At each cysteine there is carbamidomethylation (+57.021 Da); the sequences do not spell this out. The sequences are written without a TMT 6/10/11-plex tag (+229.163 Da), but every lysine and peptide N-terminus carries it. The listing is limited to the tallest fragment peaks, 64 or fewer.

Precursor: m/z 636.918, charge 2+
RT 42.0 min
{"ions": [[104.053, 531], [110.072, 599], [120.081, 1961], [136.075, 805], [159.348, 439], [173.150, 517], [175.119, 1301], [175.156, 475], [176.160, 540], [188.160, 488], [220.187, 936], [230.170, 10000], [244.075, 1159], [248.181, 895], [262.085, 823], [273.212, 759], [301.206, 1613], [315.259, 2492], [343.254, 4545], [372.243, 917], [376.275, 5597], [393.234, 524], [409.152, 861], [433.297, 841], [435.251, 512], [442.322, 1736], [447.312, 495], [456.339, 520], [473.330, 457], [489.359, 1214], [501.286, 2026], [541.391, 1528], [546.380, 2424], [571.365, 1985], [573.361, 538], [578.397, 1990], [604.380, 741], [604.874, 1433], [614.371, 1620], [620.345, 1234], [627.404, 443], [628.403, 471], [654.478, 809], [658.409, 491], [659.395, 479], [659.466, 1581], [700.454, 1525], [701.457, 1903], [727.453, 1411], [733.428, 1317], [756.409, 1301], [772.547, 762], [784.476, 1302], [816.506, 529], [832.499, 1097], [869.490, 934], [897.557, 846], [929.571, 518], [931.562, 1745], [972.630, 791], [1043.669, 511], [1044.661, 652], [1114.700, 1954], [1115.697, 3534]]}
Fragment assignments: 376.275 y1; 489.359 y2; 546.380 y3; 659.466 y4; 772.547 y5; 972.630 y7; 301.206 b1; 372.243 b2; 501.286 b3; 614.371 b4; 727.453 b5; 784.476 b6; 897.557 b7; 273.212 a1; 628.403 p-NH3(2+); 230.170 cleaved tag
Peptide: AAEILGIK
Estimated confidence: more likely than not, 80%
Alternative assignments: AAELLGLK [less likely, 20%]

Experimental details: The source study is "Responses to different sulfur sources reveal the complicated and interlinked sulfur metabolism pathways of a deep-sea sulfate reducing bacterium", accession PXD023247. Species: Oceanidesulfovibrio marinus. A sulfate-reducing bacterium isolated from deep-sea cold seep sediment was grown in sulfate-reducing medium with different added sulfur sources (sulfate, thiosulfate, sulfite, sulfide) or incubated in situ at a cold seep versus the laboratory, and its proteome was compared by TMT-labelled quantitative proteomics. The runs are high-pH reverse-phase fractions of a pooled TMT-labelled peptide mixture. Sample conditions: run type: fraction series; strain: CS1; material: cells. The digest was prepared with trypsin. Run on Q Exactive Plus, fragmented with HCD.